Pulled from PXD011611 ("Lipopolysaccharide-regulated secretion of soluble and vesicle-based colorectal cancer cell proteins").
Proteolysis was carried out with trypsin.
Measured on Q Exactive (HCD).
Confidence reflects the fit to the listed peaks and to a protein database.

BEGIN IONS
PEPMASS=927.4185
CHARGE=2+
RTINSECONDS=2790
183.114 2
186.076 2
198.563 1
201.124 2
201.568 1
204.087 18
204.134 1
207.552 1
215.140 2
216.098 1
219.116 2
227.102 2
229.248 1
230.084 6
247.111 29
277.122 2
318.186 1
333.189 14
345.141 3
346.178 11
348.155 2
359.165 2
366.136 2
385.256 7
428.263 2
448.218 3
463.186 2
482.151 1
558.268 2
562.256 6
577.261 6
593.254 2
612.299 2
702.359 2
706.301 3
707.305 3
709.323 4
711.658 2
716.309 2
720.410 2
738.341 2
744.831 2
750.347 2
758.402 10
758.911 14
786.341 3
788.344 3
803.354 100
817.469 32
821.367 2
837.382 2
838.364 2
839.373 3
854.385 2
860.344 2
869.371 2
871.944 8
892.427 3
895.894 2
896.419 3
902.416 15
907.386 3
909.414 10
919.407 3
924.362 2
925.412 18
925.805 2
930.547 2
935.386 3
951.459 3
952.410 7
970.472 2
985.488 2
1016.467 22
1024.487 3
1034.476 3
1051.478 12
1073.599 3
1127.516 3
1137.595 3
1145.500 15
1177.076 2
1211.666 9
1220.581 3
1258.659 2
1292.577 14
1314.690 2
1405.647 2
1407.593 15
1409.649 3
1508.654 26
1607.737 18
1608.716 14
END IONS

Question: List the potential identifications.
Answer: VM[Oxidation]VTDFENVPEEDGTR
Confidence: 0.99
Competing matches: nothing close

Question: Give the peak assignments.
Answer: 183.114 b2-CH4SO; 201.124 internal-VT; 219.116 a2; 227.102 internal-PE; 247.111 b2; 318.186 a3; 333.189 y3; 346.178 b3; 448.218 y4; 463.186 internal-M[Oxidation]VTD; 562.256 b5; 577.261 y5; 706.301 y6; 709.323 b6; 803.354 y7; 838.364 b7; 869.371 y15-NH3^2+; 902.416 y8; 935.386 b8-NH3; 952.410 b8; 1016.467 y9; 1051.478 b9; 1145.500 y10; 1292.577 y11; 1407.593 y12; 1508.654 y13; 1607.737 y14